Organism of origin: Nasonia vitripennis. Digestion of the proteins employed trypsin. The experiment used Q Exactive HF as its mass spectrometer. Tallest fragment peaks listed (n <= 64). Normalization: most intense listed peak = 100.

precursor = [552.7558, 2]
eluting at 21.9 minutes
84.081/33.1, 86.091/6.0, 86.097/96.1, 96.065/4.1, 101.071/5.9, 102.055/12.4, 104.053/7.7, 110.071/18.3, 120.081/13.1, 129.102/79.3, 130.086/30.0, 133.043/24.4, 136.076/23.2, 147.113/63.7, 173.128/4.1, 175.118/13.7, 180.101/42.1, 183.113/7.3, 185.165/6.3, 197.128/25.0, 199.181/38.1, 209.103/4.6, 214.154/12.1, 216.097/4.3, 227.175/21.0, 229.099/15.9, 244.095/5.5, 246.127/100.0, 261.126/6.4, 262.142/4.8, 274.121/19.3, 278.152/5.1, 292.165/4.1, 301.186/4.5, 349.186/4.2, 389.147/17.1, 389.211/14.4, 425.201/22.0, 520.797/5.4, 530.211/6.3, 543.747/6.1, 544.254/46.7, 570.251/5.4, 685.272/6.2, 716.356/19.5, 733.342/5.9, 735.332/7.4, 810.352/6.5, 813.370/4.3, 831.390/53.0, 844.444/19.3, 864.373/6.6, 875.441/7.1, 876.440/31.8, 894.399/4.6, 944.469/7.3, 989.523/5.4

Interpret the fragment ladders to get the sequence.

The neutral mass of the precursor (m/z 552.7558, 2+) is 1103.497 Da.

y series, reading in from the C-terminus, initial value water plus a proton (19.018):
y1 147.113: +128.095 = K
y2 262.142: +115.029 = D
y3 425.201: +163.059 = Y
y5 716.356: +291.155 = a gap that fits K + Y (order open)
y6 831.390: +115.034 = D
y7 944.469: +113.079 = L/I
Taking the last y ion from MH+ leaves 160.04 = C(+57.02)

Here is the b series, read from the N-terminus and starting from a proton (1.007):
b2 274.121: +273.114 = a gap that fits C(+57.02) + L/I, or S + W (order open)
b3 389.147: +115.026 = D

What the steps support is C[+57.0215]LD(291.155 Da)YDK; they leave the rest open. L = Leu or Ile.

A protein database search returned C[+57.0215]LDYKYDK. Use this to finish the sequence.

YK weighs 291.158, for the gap of 291.155.
Calculated mass 1103.496 Da; observed 1103.497 Da.

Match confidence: 99%
Fragment ions: {"y1 +K": 147.113, "y2 +D": 262.142, "y3 +Y": 425.201, "y5 +YK": 716.356, "y6 +D": 831.390, "y7 +L": 944.469, "b2 +C[+57.0215]L": 274.121, "b3 +D": 389.147, "y1-H2O": 129.102, "y1-NH3": 130.086, "y6-H2O": 813.370, "a1": 133.043, "a2": 246.127, "parent-H2O²⁺": 543.747, "internal YK": 292.165, "internal DYKY": 570.251, "K-NH3 immonium": 84.081, "L/I immonium": 86.097, "Y immonium": 136.076}